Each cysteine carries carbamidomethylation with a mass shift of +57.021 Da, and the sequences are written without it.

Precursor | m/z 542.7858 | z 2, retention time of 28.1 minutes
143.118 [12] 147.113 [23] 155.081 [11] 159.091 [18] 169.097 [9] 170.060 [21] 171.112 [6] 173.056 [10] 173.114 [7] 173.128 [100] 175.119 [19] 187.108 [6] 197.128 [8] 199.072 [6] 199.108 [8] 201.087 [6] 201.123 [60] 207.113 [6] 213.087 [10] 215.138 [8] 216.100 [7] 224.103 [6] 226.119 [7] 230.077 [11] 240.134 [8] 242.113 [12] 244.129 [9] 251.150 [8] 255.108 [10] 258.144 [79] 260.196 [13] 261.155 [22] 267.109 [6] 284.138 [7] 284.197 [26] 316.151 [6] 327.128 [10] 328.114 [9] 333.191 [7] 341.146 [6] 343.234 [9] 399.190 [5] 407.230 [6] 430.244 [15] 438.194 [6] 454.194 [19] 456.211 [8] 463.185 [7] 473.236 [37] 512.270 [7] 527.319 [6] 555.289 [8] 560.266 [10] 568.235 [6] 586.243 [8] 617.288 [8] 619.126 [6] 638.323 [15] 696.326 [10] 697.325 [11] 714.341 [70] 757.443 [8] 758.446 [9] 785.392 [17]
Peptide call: SIGLPGSPDNK (confidence 0.99)
Modifications: none; Chemical formula: C46H77N13O17; Monoisotopic mass: 1083.5560 Da; Mass error: +0.9 ppm; Matched intensity: 62%; Backbone bonds with an ion: 8 of 10; Species: Madurella mycetomatis; Precursor neutral mass: 1083.557 Da; Order not shown by the fragments: S1-I2, P8-D9
Fragment assignments:
y1: 147.113
y2: 261.155
y4: 473.236
y5: 560.266
y6: 617.288
y7: 714.341
b2: 201.123
b3: 258.144
y2-NH3: 244.129
y4-NH3: 456.211
y7-H2O: 696.326
b3-H2O: 240.134
a2: 173.128
internal IG-CO: 143.118
internal PG: 155.081
internal IG: 171.112
internal PD: 213.087
internal PGS-H2O: 224.103
internal DN: 230.077
internal PGS: 242.113
internal IGL: 284.197
internal PDN: 327.128
internal PGSPD: 454.194
internal PGSPDN: 568.235

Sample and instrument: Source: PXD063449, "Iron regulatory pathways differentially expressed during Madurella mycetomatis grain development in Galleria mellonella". Origin (species): Madurella mycetomatis. The sample: strain: MM55; material: mycelia; treatment: iron limitation; time: 7 days; medium: iron-deplete yeast nitrogen base with glucose and glutamine, pH 6.5; extract: SDS lysate, FASP tryptic digest. The enzyme used for digestion was trypsin. Instrument used: Q Exactive. Fragmentation used: HCD.